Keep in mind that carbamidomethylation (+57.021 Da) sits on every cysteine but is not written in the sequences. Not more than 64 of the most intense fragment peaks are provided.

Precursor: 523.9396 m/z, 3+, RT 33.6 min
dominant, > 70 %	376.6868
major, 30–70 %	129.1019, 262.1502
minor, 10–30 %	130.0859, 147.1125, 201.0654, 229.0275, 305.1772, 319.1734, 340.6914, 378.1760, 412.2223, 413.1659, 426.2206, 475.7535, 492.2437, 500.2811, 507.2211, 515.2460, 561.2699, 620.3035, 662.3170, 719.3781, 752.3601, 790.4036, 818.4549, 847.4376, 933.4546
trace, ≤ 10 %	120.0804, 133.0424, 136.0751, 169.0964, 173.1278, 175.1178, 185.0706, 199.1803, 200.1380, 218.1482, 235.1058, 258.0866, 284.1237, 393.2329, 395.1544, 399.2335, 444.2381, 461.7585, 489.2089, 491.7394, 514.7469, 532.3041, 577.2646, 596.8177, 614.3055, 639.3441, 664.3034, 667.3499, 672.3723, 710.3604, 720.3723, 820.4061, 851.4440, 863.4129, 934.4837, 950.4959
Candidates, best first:
1. RLETHDVVIECAK (99%)
Mods: only the fixed ones
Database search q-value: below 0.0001
Taxon: Homo sapiens
Neutral mass: 1568.797 Da
Order not fixed by the main ion series: R1-E3
Peak annotations: y(1)-H2O at 129.10, y(1)-NH3 at 130.09, immonium C(cam) at 133.04, y(1) at 147.11, y(2)-H2O at 200.14, y(2) at 218.15, b(5)++ at 319.17, b(6)++ at 376.69, y(3) at 378.18, b(3) at 399.23, b(7)++ at 426.22, b(8)++ at 475.75, y(4)-H2O at 489.21, b(4) at 500.28, y(4) at 507.22, b(9)++ at 532.30, b(10)++ at 596.82, y(5) at 620.30, y(6) at 719.38, b(6) at 752.36, b(7) at 851.44, y(8) at 933.45, b(8) at 950.50

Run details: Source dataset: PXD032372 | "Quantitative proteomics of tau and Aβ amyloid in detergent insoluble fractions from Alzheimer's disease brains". The material is from Homo sapiens. Conditions of this sample: material: frontal cortex; clinical group: Alzheimer's disease. Proteins were subjected to digestion with trypsin. Acquisition: HCD on Orbitrap Eclipse.